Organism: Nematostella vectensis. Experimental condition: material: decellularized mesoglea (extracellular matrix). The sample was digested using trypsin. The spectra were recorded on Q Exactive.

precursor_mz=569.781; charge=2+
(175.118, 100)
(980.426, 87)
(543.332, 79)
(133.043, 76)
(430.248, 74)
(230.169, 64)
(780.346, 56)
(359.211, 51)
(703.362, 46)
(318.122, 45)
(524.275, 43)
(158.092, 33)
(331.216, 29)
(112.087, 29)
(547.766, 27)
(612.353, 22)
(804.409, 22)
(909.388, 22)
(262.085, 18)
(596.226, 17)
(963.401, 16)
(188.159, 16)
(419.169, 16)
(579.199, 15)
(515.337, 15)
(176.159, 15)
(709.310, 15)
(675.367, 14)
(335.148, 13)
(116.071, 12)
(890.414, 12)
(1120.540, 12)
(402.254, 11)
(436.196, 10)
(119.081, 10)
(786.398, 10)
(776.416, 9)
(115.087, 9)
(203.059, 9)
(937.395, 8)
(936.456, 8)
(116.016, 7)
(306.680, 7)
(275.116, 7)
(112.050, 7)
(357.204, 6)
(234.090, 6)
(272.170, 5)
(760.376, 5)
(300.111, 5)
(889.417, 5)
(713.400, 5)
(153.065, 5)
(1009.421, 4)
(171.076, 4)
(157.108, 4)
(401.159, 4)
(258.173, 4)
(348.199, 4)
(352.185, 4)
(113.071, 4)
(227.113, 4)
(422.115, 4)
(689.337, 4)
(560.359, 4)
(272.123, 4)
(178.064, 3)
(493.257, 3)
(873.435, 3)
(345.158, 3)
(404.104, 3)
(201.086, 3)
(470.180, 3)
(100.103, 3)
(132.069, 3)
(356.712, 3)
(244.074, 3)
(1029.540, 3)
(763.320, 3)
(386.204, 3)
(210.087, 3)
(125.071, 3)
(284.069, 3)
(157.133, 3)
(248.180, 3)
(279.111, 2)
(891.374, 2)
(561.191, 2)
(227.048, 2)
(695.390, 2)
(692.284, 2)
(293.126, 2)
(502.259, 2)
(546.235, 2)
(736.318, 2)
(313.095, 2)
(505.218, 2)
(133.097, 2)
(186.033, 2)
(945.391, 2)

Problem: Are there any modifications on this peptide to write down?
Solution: Yes. Modification entry: a TMT 6/10/11-plex tag on the N-terminus, carbamidomethylation on C4 and carbamidomethylation on C6.

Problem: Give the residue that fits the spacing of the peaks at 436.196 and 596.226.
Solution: Difference 160.030, in line with cysteine (C) with carbamidomethylation (residue mass 160.031).

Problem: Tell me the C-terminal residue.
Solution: Arginine, written R.

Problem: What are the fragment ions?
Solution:
Imm-R-NH3: 112.087
Imm-C(cam): 133.043
y1-H2O: 157.108
y1-NH3: 158.092
y1: 175.118
cleaved tag: 230.169
internal C[Carbamidomethyl]T-CO: 234.090
internal C[Carbamidomethyl]T-H2O: 244.074
internal C[Carbamidomethyl]T: 262.085
y2-NH3: 318.122
a1: 331.216
y2: 335.148
internal AIC[Carbamidomethyl]: 345.158
b1: 359.211
a2: 402.254
internal C[Carbamidomethyl]TC[Carbamidomethyl]-H2O: 404.104
y3-NH3: 419.169
internal C[Carbamidomethyl]TC[Carbamidomethyl]: 422.115
b2: 430.248
y3: 436.196
a3: 515.337
b3: 543.332
y4-NH3: 579.199
y4: 596.226
a4: 675.367
y5-NH3: 692.284
b4: 703.362
y5: 709.310
y6-NH3: 763.320
a5: 776.416
y6: 780.346
b5-H2O: 786.398
b5: 804.409

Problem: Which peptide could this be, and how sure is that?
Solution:
1) [TMT6plex]-EAIC[Carbamidomethyl]TC[Carbamidomethyl]R | 0.99

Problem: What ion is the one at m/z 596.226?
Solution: Assignment for m/z 596.226: y4, i.e. the last 4 residues (CTCR), charge 1+.

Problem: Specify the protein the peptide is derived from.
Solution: Kazal-like domain-containing protein (NEMVEDRAFT_v1g107451, A7S7C6), residues 90 to 96.

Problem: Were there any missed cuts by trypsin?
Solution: No.

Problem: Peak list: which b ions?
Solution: b1, b2, b3, b4 and b5.